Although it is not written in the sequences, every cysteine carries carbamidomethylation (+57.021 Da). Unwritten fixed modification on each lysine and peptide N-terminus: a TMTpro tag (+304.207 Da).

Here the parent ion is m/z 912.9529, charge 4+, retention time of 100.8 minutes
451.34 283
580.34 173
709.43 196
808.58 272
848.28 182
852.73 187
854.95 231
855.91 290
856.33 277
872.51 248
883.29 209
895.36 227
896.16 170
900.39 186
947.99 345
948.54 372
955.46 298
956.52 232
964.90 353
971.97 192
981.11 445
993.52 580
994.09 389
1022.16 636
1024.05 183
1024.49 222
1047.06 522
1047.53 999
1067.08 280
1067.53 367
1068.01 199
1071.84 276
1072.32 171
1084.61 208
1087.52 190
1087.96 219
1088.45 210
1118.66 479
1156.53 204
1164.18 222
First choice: FFTGDVFGYHGYTFANLGEHEFVEEK
Posterior probability: 99%
Mods: only the fixed ones | Monoisotopic mass: 3647.7858 Da | Precursor error: -0.9 ppm | Intensity explained: 37%
Assigned peaks: y1+ 451.34, y2+ 580.34, y3+ 709.43, y4+ 808.58, b20+++ 855.91, b5+ 872.51, b22+++ 947.99, y5+ 955.46, y5+ iso1 956.52, y22+++ 964.90, b23+++ 981.11, b24+++ 1024.05, y6+ 1084.61, y16++ 1087.96, b7+ 1118.66, y17++ 1156.53

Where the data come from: Sample from Homo sapiens. Experimental condition: material: cultured cells; mixed conditions: mesothelioma patient-derived cell lines 7T, 8T, 13T and healthy primary control cells. Enzymatic digestion was performed using trypsin. Acquisition: CID on Orbitrap Fusion Lumos. Fragments were measured at unit resolution, so match them within 0.5 m/z.